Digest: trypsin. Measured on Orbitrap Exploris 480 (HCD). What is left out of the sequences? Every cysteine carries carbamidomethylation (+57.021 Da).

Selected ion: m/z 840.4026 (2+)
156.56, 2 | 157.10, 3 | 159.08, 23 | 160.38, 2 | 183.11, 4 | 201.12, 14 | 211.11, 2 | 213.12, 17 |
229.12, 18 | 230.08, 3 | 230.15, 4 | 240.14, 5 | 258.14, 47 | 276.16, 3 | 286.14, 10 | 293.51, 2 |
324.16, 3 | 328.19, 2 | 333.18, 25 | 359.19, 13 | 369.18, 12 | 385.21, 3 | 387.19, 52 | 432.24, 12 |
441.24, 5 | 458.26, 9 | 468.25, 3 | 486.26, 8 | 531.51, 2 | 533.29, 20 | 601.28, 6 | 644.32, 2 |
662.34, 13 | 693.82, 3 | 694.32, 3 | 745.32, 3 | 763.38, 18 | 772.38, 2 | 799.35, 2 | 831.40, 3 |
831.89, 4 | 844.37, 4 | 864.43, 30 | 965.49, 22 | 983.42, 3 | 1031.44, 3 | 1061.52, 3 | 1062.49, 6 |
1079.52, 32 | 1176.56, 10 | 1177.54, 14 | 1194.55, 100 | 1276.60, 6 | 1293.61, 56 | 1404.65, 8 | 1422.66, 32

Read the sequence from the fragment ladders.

At charge 2+, a precursor m/z of 840.4026 gives a neutral mass of 1678.791 Da.

y ions read from the C-terminal end; the starting point is water plus a proton (19.018):
y2 276.16: +257.14 = perhaps E + K, or R + T (order unknown)
y3 333.18: +57.02 = G
y4 432.24: +99.06 = V
y5 533.29: +101.05 = T
y6 662.34: +129.05 = E
y7 763.38: +101.04 = T
y8 864.43: +101.05 = T
y9 965.49: +101.06 = T
y10 1079.52: +114.03 = N
y11 1194.55: +115.03 = D
y12 1293.61: +99.06 = V
y13 1422.66: +129.05 = E
Subtracting the last y ion from MH+: 257.14 = perhaps E + K, or R + T (order unknown)

b series, read from the N-terminus, beginning at a proton (1.007):
b2 159.08: +158.07 = perhaps A + S, or G + T (order unknown)
b3 258.14: +99.06 = V
b4 387.19: +129.05 = E
b5 486.26: +99.07 = V
b6 601.28: +115.02 = D
b? 1404.65: +803.37 = an unread stretch
Mass difference, last b ion to MH+ minus H2O: 257.14 = perhaps E + K, or R + T (order unknown)

These steps get as far as <158.07>VEVDNTTTETVG<257.14>, leaving the gaps open.

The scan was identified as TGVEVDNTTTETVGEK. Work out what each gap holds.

The gap of 158.07 is TG, calculated 158.069.
The gap of 257.14 is EK, calculated 257.138.
Calculated mass 1678.790 Da; observed 1678.791 Da.

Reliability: confident
Assignments: y11 (1194.55); y12 (1293.61); b4 (387.19); b3 (258.14); y10 (1079.52); y13 (1422.66); y8 (864.43); y3 (333.18); b2 (159.08); y9 (965.49); y5 (533.29); internal VE (229.12); y7 (763.38); internal TV (201.12); a4 (359.19); y6 (662.34); y4 (432.24); b4-H2O (369.18); internal GVE (286.14); a5 (458.26); b5 (486.26); b14 (1404.65); y10-NH3 (1062.49); b6 (601.28); b3-H2O (240.14); internal TV-H2O (183.11); precursor-NH3++ (831.89); a3 (230.15); internal GV (157.10); y10-H2O (1061.52); b5-H2O (468.25); y2 (276.16); precursor-H2O++ (831.40); internal DN (230.08); internal VE-H2O (211.11); b8-NH3 (799.35); y6-H2O (644.32); internal VEV (328.19)